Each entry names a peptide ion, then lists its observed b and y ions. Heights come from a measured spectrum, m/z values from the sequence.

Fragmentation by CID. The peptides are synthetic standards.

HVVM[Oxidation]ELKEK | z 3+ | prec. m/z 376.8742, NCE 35
119.071	8 <b2(2+)>,
147.113	331 <y1>,
237.135	668 <b2>,
242.123	179 <b4(2+)>,
259.171	832 <y4(2+)>,
276.155	191 <y2>,
306.644	206 <b5(2+)>,
323.692	370 <y5(2+)>,
336.203	368 <b3>,
363.186	451 <b6(2+)>,
397.210	276 <y6(2+)>,
404.250	339 <y3>,
427.234	233 <b7(2+)>,
446.744	573 <y7(2+)>,
483.238	614 <b4>,
491.755	844 <b8(2+)>,
496.278	1000 <y8(2+)>,
517.334	220 <y4>,
612.281	479 <b5>,
646.377	105 <y5>,
725.365	146 <b6>,
793.412	19 <y6>,
853.460	18 <b7>

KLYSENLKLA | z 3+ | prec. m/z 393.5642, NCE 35
166.121	44 <y3(2+)>,
203.128	143 <b3(2+)>,
203.139	143 <y2>,
222.663	24 <y4(2+)>,
242.186	133 <b2>,
246.644	78 <b4(2+)>,
279.684	921 <y5(2+)>,
311.166	583 <b5(2+)>,
331.234	710 <y3>,
344.205	58 <y6(2+)>,
368.187	248 <b6(2+)>,
387.721	824 <y7(2+)>,
405.250	361 <b3>,
424.729	257 <b7(2+)>,
444.318	565 <y4>,
469.253	178 <y8(2+)>,
492.282	190 <b4>,
545.319	506 <b9(2+)>,
558.361	1000 <y5>,
621.324	524 <b5>,
687.404	16 <y6>,
735.367	169 <b6>,
848.451	21 <b7>,
976.546	16 <b8>

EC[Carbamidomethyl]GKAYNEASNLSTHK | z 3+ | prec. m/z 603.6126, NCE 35
193.113	1 <y3(2+)>,
236.629	5 <y4(2+)>,
238.102	19 <b4(2+)>,
284.172	51 <y2>,
290.081	74 <b2>,
293.171	27 <y5(2+)>,
347.102	4 <b3>,
350.193	64 <y6(2+)>,
355.152	4 <b6(2+)>,
385.219	142 <y3>,
393.709	270 <y7(2+)>,
412.174	21 <b7(2+)>,
429.227	300 <y8(2+)>,
472.251	595 <y4>,
475.197	22 <b4>,
476.695	40 <b8(2+)>,
493.749	103 <y9(2+)>,
512.214	70 <b9(2+)>,
546.234	25 <b5>,
550.770	144 <y10(2+)>,
555.730	81 <b10(2+)>,
585.336	454 <y5>,
612.751	21 <b11(2+)>,
632.302	129 <y11(2+)>,
667.820	290 <y12(2+)>,
669.293	130 <b12(2+)>,
699.378	425 <y6>,
709.297	31 <b6>,
712.809	13 <b13(2+)>,
731.868	71 <y13(2+)>,
760.379	541 <y14(2+)>,
763.333	4 <b14(2+)>,
786.410	1000 <y7>,
823.340	338 <b7>,
831.862	266 <b15(2+)>,
840.394	162 <y15(2+)>,
857.448	302 <y8>,
952.383	47 <b8>,
986.490	58 <y9>,
1023.420	41 <b9>,
1100.533	3 <y10>,
1110.452	18 <b10>,
1224.495	2 <b11>,
1525.659	1 <b14>

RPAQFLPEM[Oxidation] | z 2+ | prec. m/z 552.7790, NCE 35
166.053	23 <y1>,
227.132	43 <b4(2+)>,
254.161	20 <b2>,
295.096	13 <y2>,
300.666	1 <b5(2+)>,
325.198	5 <b3>,
357.208	5 <b6(2+)>,
392.149	885 <y3>,
405.735	11 <b7(2+)>,
453.257	31 <b4>,
470.256	10 <b8(2+)>,
505.233	46 <y4>,
600.325	51 <b5>,
652.301	20 <y5>,
713.409	1000 <b6>,
780.360	5 <y6>,
810.462	11 <b7>,
851.397	12 <y7>,
939.505	86 <b8>,
948.450	1 <y8>

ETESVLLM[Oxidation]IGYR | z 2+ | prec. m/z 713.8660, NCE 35
231.098	9 <b2>,
338.182	722 <y2>,
360.140	29 <b3>,
395.204	559 <y3>,
441.249	7 <y7(2+)>,
447.172	6 <b4>,
490.784	14 <y8(2+)>,
508.288	512 <y4>,
534.299	24 <y9(2+)>,
546.241	88 <b5>,
598.821	25 <y10(2+)>,
649.345	18 <y11(2+)>,
655.323	585 <y5>,
659.325	196 <b6>,
768.407	646 <y6>,
772.409	156 <b7>,
881.491	1000 <y7>,
919.444	152 <b8>,
980.560	130 <y8>,
1032.528	293 <b9>,
1067.592	112 <y9>,
1089.550	769 <b10>,
1196.634	33 <y10>,
1252.613	92 <b11>,
1297.682	8 <y11>

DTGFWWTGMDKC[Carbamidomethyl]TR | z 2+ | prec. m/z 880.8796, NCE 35
274.103	23 <b3>,
276.167	14 <y2>,
421.172	54 <b4>,
434.194	6 <y7(2+)>,
436.197	82 <y3>,
484.718	23 <y8(2+)>,
564.292	432 <y4>,
577.758	82 <y9(2+)>,
607.251	188 <b5>,
663.285	9 <b11(2+)>,
670.797	306 <y10(2+)>,
679.319	186 <y5>,
743.300	8 <b12(2+)>,
744.332	94 <y11(2+)>,
772.842	193 <y12(2+)>,
793.330	127 <b6>,
810.360	102 <y6>,
823.366	1000 <y13(2+)>,
867.381	650 <y7>,
894.378	29 <b7>,
951.400	34 <b8>,
968.429	848 <y8>,
1082.440	37 <b9>,
1154.508	741 <y9>,
1197.467	70 <b10>,
1325.562	12 <b11>,
1340.587	242 <y10>,
1485.593	12 <b12>,
1487.656	14 <y11>,
1544.677	16 <y12>,
1586.640	12 <b13>

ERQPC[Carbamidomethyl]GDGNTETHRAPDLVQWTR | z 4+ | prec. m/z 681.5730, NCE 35
207.608	4 <b3(2+)>,
256.135	31 <b4(2+)>,
276.167	22 <y2>,
286.151	45 <b2>,
295.656	16 <y4(2+)>,
336.150	9 <b5(2+)>,
345.190	14 <y5(2+)>,
364.661	12 <b6(2+)>,
414.210	88 <b3>,
414.563	88 <y10(3+)>,
450.685	9 <b8(2+)>,
459.246	16 <y7(2+)>,
460.249	27 <y11(3+)>,
462.246	151 <y3>,
493.932	113 <y12(3+)>,
507.707	71 <b9(2+)>,
507.772	71 <y8(2+)>,
511.262	22 <b4>,
543.291	31 <y9(2+)>,
558.230	104 <b10(2+)>,
570.585	306 <b15(3+)>,
570.629	306 <y14(3+)>,
590.305	372 <y4>,
602.936	23 <b16(3+)>,
608.643	99 <y15(3+)>,
622.752	147 <b11(2+)>,
627.650	737 <y16(3+)>,
641.278	686 <b17(3+)>,
665.993	96 <y17(3+)>,
671.293	62 <b5>,
673.276	1000 <b12(2+)>,
689.373	205 <y5>,
689.871	205 <y11(2+)>,
711.996	228 <b19(3+)>,
728.314	39 <b6>,
738.343	26 <y19(3+)>,
740.394	619 <y12(2+)>,
741.805	128 <b13(2+)>,
754.682	183 <b20(3+)>,
770.694	155 <y20(3+)>,
802.457	347 <y6>,
804.916	508 <y13(2+)>,
813.380	32 <y21(3+)>,
816.708	20 <b21(3+)>,
819.856	31 <b14(2+)>,
843.341	291 <b7>,
850.391	17 <b22(3+)>,
855.374	418 <b15(2+)>,
855.440	418 <y14(2+)>,
865.414	15 <y22(3+)>,
900.363	93 <b8>,
903.900	44 <b16(2+)>,
912.461	96 <y15(2+)>,
917.484	74 <y7>,
940.972	61 <y16(2+)>,
961.414	27 <b17(2+)>,
998.485	49 <y17(2+)>,
1014.406	152 <b9>,
1014.537	152 <y8>,
1017.956	161 <b18(2+)>,
1026.996	104 <y18(2+)>,
1067.490	51 <b19(2+)>,
1085.574	33 <y9>,
1115.453	11 <b10>,
1131.519	19 <b20(2+)>,
1219.567	1 <y21(2+)>,
1224.559	3 <b21(2+)>,
1244.496	15 <b11>,
1345.544	9 <b12>

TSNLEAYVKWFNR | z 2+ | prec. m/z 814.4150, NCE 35
289.162	42 <y2>,
303.130	56 <b3>,
416.214	62 <b4>,
425.240	6 <y6(2+)>,
436.230	242 <y3>,
506.772	11 <y7(2+)>,
542.290	51 <y8(2+)>,
545.257	57 <b5>,
606.812	64 <y9(2+)>,
616.294	60 <b6>,
622.310	1000 <y4>,
663.354	165 <y10(2+)>,
670.338	22 <b11(2+)>,
720.375	339 <y11(2+)>,
727.359	14 <b12(2+)>,
750.405	852 <y5>,
763.891	102 <y12(2+)>,
779.357	110 <b7>,
849.473	583 <y6>,
878.425	119 <b8>,
1006.520	27 <b9>,
1012.536	750 <y7>,
1083.573	875 <y8>,
1192.600	126 <b10>,
1212.616	518 <y9>,
1325.700	75 <y10>,
1339.668	32 <b11>,
1439.743	23 <y11>,
1453.711	32 <b12>,
1526.775	1 <y12>